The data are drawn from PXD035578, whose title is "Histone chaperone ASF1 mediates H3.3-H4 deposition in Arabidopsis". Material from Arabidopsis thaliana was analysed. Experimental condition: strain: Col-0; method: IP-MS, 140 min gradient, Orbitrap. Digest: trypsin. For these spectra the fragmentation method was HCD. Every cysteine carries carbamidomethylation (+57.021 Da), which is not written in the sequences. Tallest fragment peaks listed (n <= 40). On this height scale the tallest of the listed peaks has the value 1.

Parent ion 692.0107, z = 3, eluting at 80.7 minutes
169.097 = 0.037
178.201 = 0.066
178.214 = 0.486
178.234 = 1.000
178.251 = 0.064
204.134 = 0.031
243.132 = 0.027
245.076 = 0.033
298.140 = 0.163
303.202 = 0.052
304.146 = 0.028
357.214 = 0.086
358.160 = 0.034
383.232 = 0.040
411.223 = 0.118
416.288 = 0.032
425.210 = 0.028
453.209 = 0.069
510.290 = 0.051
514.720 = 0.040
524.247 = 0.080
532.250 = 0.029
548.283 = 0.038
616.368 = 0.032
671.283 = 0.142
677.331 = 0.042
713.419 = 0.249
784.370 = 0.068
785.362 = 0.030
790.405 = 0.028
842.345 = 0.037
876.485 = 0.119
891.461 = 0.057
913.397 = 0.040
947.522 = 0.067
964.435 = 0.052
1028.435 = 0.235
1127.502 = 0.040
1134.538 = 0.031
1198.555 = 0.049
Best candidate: SVHEAM[Oxidation]LEDVAYPAEIVGK, probability 99%
Chemical formula: C91H144N22O31S; Error: +0.7 ppm; Share of listed intensity explained: 49%; Peptide ends: one end was not made by the enzyme; Order not shown by the fragments: S1-E4, A14-E15, G18-K19
Fragment assignments:
169.097 = 0.037 = b(2)-H2O
178.201 = 0.066 = none
178.214 = 0.486 = none
178.234 = 1.000 = none
178.251 = 0.064 = none
204.134 = 0.031 = y(2)
243.132 = 0.027 = none
245.076 = 0.033 = none
298.140 = 0.163 = internal PAE
303.202 = 0.052 = y(3)
304.146 = 0.028 = none
357.214 = 0.086 = y(7)^2
358.160 = 0.034 = internal LED
383.232 = 0.040 = none
411.223 = 0.118 = internal PAEI
416.288 = 0.032 = y(4)
425.210 = 0.028 = none
453.209 = 0.069 = b(4)
510.290 = 0.051 = internal PAEIV
514.720 = 0.040 = b(9)^2
524.247 = 0.080 = b(5)
532.250 = 0.029 = none
548.283 = 0.038 = none
616.368 = 0.032 = y(6)
671.283 = 0.142 = b(6)
677.331 = 0.042 = none
713.419 = 0.249 = y(7)
784.370 = 0.068 = b(7)
785.362 = 0.030 = none
790.405 = 0.028 = none
842.345 = 0.037 = none
876.485 = 0.119 = y(8)
891.461 = 0.057 = none
913.397 = 0.040 = b(8)
947.522 = 0.067 = y(9)
964.435 = 0.052 = b(9)-CH4SO
1028.435 = 0.235 = b(9)
1127.502 = 0.040 = b(10)
1134.538 = 0.031 = b(11)-CH4SO
1198.555 = 0.049 = b(11)